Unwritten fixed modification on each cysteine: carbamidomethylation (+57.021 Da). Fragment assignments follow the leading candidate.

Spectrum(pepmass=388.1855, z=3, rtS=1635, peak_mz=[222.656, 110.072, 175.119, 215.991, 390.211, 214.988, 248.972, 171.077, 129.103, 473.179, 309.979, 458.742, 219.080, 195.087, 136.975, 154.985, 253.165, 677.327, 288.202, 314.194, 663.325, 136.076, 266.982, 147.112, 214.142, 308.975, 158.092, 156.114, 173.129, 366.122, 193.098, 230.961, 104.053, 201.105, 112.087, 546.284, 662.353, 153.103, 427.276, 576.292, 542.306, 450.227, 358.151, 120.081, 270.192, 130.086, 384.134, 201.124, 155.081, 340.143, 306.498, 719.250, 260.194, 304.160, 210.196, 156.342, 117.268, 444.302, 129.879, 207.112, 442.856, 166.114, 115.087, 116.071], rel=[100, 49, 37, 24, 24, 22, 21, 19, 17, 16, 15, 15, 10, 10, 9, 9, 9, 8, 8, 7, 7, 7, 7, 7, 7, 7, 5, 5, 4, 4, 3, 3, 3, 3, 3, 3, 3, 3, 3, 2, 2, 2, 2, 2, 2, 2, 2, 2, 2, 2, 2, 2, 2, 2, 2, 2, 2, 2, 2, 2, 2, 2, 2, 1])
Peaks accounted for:
| m/z | ion |
|---|---|
| 175.119 | y(1) +R |
| 166.114 | y(2)++ +R |
| 444.302 | y(3) +I |
| 222.656 | y(3)++ |
| 390.211 | y(6)++ +GYD |
| 458.742 | y(7)++ +H |
| 384.134 | b(3) +DMH |
| 719.250 | b(6) +GYD |
| 158.092 | y(1)-NH3 |
| 314.194 | y(2)-NH3 |
| 427.276 | y(3)-NH3 |
| 214.142 | y(3)-NH3++ |
| 542.306 | y(4)-NH3 |
| 450.227 | y(7)-NH3++ |
| 366.122 | b(3)-H2O |
| 219.080 | a(2) |
| 195.087 | internal HG |
| 270.192 | internal IR |
| 358.151 | internal HGY |
| 473.179 | internal HGYD |
| 104.053 | Imm-M |
| 110.072 | Imm-H |
| 112.087 | Imm-R-NH3 |
| 136.076 | Imm-Y |
Assignment: DMHGYDIRR
Confidence in the match: confident
Mods: none
Formula: C48H75N17O15S
Theoretical neutral mass: 1161.5349 Da
Explained intensity: 56%
Bonds covered: 5 of 8
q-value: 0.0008
Protein match: Sarcosine dehydrogenase, mitochondrial (SARDH, Q9UL12)
Residues: 436-444
Protein's organism: Homo sapiens
Measured neutral mass: 1161.535 Da

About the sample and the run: This one is from Homo sapiens. Cleaved with trypsin. Mass spectrometer used: Q Exactive HF.